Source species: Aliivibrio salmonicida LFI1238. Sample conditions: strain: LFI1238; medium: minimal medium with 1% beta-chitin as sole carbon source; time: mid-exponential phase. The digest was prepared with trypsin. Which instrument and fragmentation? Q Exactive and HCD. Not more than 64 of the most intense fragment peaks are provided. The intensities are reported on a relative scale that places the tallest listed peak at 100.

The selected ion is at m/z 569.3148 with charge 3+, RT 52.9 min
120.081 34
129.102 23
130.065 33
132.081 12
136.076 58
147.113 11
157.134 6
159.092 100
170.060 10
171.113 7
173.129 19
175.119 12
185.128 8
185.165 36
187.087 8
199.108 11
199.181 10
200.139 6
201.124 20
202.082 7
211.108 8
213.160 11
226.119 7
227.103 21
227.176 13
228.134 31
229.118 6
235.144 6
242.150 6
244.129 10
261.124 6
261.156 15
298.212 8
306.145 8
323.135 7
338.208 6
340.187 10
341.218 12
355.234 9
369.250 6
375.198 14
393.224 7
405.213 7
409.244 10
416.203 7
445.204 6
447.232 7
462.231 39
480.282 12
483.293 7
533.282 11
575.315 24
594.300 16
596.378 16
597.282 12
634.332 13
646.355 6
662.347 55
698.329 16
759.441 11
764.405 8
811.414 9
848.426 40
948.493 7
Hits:
1. VQLLAAYVWSLSNNK, 0.99
Modifications: none
Monoisotopic mass: 1704.9199 Da
Precursor mass error: +1.6 ppm
Backbone bonds with an ion: 11 of 14
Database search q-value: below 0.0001
Taxon: Aliivibrio salmonicida
Neutral mass: 1704.923 Da
Residues the ladder does not order: V1-Q2, L4-A6
Assignments:
159.092  W immonium
136.076  Y immonium
662.347  y6
848.426  y7
462.231  y4
228.134  b2
575.315  y5
129.102  y1-H2O
201.124  int. SL
173.129  int. SL-CO
596.378  b6
261.156  y2
375.198  y3
227.176  int. LL
341.218  b3
147.113  y1
759.441  b7
244.129  y2-NH3
199.181  int. LL-CO
355.234  int. QLL
306.145  int. AAY
211.108  b2-NH3
185.128  int. LA
298.212  int. LLA
416.203  y7-NH3^2
202.082  int. SN
405.213  int. AAYV
445.204  y4-NH3
242.150  int. QL
200.139  a2
369.250  int. LLAA
157.134  int. LA-CO